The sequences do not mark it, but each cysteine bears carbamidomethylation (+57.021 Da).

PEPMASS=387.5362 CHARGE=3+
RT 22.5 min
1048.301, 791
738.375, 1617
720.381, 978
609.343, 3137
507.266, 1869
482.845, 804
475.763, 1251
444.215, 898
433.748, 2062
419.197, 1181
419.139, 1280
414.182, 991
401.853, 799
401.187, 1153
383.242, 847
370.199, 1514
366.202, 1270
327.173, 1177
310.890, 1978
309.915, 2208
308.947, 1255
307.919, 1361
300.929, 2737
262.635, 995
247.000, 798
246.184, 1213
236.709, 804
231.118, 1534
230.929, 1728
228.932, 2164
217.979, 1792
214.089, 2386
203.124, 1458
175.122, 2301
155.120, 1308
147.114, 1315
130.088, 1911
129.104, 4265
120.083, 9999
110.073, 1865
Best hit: FM(ox)KEPEHVK
P(correct): 99%
Mass error: +14.8 ppm; Matched intensity: 48%; Backbone bonds with an ion: 7 of 8; Source protein: DEAD-box ATP-dependent RNA helicase CshA (cshA, A0AAW8RAM1); Location: 200-208; Observed mass: 1159.587 Da; Stretches of unproven order: P5-E6
Peak identities: immonium H 110.07, immonium F 120.08, y1-H2O 129.10, y1-NH3 130.09, y1 147.11, b2-CH4SO 231.12, y2 246.18, prec-CH4SO(3+) 366.20, y3 383.24, y7(2+) 433.75, y8(2+) 507.27, y5 609.34, y6-H2O 720.38, y6 738.38

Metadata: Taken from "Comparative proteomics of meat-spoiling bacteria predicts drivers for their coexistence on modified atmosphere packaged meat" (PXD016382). The sample: material: bacterial cells; medium: meat simulation medium; time: exponential growth phase. Cleavage enzyme: trypsin. The measurements used Q Exactive HF-X as the mass spectrometer and HCD for fragmentation.